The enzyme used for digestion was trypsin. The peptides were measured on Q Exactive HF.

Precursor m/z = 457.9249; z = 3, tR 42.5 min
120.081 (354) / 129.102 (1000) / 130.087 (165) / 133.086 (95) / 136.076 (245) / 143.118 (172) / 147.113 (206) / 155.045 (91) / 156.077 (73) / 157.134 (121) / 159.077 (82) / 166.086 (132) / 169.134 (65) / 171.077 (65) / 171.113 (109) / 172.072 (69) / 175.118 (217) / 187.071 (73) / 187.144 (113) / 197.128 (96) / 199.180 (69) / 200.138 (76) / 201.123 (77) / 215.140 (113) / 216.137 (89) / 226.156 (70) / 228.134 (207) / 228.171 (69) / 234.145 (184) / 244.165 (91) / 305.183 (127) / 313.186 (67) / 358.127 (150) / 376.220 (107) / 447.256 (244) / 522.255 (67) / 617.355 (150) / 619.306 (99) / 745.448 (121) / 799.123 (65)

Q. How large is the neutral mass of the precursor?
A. M = (m/z − 1.00728) × 3 = 1370.753 Da.

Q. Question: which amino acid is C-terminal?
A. Residue: lysine (K).

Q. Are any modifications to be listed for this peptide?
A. No reportable modification.

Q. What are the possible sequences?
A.
- NGNELVKAVAAASK (0.99)

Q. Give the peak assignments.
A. 129.102 -> y1-H2O+, 130.087 -> y1-NH3+, 147.113 -> y1+, 155.045 -> b2-NH3+, 172.072 -> b2+, 216.137 -> y2-H2O+, 234.145 -> y2+, 305.183 -> y3+, 313.186 -> int AVAA, 376.220 -> y4+, 447.256 -> y5+, 617.355 -> y7+, 745.448 -> y8+

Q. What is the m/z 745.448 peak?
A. The signal at m/z 745.448 is annotated y8+: the last 8 residues (KAVAAASK), charge 1+.

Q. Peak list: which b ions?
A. b2.